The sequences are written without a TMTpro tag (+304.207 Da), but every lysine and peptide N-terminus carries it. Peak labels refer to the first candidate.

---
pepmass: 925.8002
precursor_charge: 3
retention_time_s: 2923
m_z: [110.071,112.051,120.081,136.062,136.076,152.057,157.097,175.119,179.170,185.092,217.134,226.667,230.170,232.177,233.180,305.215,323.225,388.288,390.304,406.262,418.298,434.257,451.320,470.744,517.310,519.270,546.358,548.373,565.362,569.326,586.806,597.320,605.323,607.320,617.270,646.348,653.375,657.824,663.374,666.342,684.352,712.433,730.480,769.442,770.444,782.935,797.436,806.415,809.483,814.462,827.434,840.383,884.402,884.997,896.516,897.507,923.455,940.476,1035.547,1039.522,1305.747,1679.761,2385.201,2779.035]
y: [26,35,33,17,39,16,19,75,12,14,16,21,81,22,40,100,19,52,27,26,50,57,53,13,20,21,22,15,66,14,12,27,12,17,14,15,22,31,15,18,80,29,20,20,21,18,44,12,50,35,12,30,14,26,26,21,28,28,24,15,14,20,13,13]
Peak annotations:
imm(F)	120.08
imm(Y)	136.08
cleaved tag	305.22
y1	451.32
b5^2	470.74
b6^2	519.27
y2	565.36
b3-17	646.35
b8^2	657.82
b3	663.37
y3	712.43
y4	809.48
b11^2	840.38
y5	896.52
b5-17	923.46
b5	940.48
b11	1679.76
Call: SRDYNPYNYSDSISPFNK - very high, 99%
Modifications: only the fixed ones
Monoisotopic mass: 2774.3797 Da
Share of listed intensity explained: 33%
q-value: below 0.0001
Species: Homo sapiens
Measured neutral mass: 2774.379 Da
Order not fixed by the main ion series: S1-D3, Y4-N5, Y7-N8, Y9-D11, S12-I13

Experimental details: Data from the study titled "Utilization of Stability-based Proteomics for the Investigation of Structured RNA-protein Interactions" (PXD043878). Taxon: Homo sapiens. Conditions of this sample: strain: LNCaP; material: nuclear lysate. The digestion used trypsin. How were the spectra acquired? On Orbitrap Exploris 480, using HCD.